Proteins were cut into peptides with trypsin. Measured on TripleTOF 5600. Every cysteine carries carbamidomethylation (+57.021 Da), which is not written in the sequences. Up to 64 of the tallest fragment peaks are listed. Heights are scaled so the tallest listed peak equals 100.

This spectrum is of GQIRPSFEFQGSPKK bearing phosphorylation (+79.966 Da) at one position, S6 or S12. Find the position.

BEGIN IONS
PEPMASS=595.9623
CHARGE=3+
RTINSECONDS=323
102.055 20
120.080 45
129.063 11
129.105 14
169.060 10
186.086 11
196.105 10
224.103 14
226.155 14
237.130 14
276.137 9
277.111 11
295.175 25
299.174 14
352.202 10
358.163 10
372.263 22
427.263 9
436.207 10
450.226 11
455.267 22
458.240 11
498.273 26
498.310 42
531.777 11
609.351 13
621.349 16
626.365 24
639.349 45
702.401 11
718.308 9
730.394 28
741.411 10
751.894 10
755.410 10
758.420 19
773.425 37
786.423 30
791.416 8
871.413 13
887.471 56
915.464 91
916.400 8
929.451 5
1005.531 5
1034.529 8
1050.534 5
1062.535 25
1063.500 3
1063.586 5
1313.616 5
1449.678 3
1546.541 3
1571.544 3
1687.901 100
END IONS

Agreement with b6 at 639.349, b7 at 786.423 and b8 at 915.464 is found for S12 but not for S6. The site of modification is S12; the peptide is GQIRPSFEFQGS[+79.9663]PKK.

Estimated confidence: confident, 99%
Fragment ions: 102.06 imm. E, 120.08 imm. F, 169.06 b2-NH3, 186.09 b2, 226.16 PK internal, 299.17 b3, 372.26 y3, 436.21 y7++, 455.27 b4, 458.24 b8++, 498.31 y5-H3PO4, 531.78 b9++, 621.35 b6-H2O, 626.37 y6-H3PO4, 639.35 b6, 773.43 y7-H3PO4, 786.42 b7, 871.41 y7, 887.47 a8, 915.46 b8, 1062.54 b9, 1313.62 y11-H2O